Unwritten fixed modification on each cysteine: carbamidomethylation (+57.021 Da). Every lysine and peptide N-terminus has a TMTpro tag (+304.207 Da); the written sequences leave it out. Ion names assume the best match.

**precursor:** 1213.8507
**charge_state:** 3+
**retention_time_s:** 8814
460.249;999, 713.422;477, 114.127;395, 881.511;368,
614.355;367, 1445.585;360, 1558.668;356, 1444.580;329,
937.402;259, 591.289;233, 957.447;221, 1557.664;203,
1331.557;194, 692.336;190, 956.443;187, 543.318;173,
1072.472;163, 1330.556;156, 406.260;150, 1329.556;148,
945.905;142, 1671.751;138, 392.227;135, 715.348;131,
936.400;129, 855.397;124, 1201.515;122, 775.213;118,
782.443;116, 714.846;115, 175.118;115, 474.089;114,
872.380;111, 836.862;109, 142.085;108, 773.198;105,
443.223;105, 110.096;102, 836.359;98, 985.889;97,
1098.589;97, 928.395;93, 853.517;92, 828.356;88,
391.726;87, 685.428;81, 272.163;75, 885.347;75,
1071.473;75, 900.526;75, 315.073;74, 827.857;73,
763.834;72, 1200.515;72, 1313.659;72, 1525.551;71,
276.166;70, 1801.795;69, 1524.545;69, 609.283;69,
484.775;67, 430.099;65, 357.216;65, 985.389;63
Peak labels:
- y1, 175.118
- b2^2, 272.163
- y2, 276.166
- internal Y(+79.97)A, 315.073
- b4^2, 357.216
- b5-98^2, 391.726
- b1, 406.260
- internal DY(+79.97)A, 430.099
- y4-17, 443.223
- y4, 460.249
- internal DDY(+79.97), 474.089
- b7-98^2, 484.775
- b2, 543.318
- y5, 591.289
- b3, 614.355
- a4, 685.428
- y6, 692.336
- b4, 713.422
- b11-98^2, 714.846
- b11-98^2+i, 715.348
- b11^2, 763.834
- b5-98, 782.443
- b12-98^2, 836.359
- b12-98^2+i, 836.862
- y7, 855.397
- b6-98, 881.511
- b12^2, 885.347
- b14-98^2, 936.400
- y8, 956.443
- y8+i, 957.447
- b14^2, 985.389
- b14^2+i, 985.889
- y9, 1071.473
- y10, 1200.515
- b10-98, 1313.659
- y11, 1329.556
- y11+i, 1330.556
- y11+2i, 1331.557
- y12, 1444.580
- y12+i, 1445.585
- y13, 1557.664
- y13+i, 1558.668
Candidate: THAVS(+79.97)VSETDDY(+79.97)AEIIDEEDTYTMPSTR
Assignment confidence: high
Also possible: THAVSVS(+79.97)ETDDY(+79.97)AEIIDEEDTYTMPSTR, very low
PTMs: phosphorylation on S5 and phosphorylation on Y12 | Monoisotopic mass: 3638.5221 Da | Mass error: +2.2 ppm | Explained intensity: 73% | From protein: Focal adhesion kinase 1 (PTK2, Q05397) | Position in protein: 386-413 | Residues the ladder does not order: S5-D11, A13-E14, P25-S26

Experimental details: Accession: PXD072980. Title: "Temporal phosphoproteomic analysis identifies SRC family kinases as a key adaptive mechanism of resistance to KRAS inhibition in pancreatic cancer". Species of origin: Homo sapiens. Digested with trypsin. These are HCD spectra acquired on Orbitrap Exploris 480.